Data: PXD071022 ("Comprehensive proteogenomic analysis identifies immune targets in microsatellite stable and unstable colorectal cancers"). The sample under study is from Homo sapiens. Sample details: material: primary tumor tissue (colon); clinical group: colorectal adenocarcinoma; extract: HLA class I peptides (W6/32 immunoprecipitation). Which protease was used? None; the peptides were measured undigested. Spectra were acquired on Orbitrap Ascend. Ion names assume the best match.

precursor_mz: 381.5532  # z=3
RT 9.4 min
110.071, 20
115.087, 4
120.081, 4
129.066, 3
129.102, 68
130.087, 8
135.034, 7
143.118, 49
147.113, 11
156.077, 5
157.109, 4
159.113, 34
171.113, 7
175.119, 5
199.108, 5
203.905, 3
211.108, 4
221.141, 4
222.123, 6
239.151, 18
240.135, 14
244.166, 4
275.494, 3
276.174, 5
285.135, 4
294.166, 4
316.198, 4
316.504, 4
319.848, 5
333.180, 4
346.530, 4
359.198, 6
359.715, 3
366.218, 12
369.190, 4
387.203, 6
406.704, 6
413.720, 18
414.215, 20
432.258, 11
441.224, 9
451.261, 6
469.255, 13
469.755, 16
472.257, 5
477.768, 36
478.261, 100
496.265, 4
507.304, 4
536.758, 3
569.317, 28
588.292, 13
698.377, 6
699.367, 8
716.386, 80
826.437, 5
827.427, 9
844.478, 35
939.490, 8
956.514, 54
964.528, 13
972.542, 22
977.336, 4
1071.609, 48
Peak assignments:
H immonium: 110.071
F immonium: 120.081
y1-H2O: 129.102
y1-NH3: 130.087
a2: 143.118
y1: 147.113
b2: 171.113
FH internal: 285.135
HR internal: 294.166
y3: 432.258
y7-H2O^2: 477.768
y7-NH3^2: 478.261
y4: 569.317
y5-H2O: 698.377
y5: 716.386
y6: 844.478
y7: 972.542
y8: 1071.609
Plausible peptides:
1. AVQKFHREK: near certain, 99%
Mods: none
Theoretical neutral mass: 1141.6356 Da
Backbone bonds with an ion: 7 of 8
Measured neutral mass: 1141.638 Da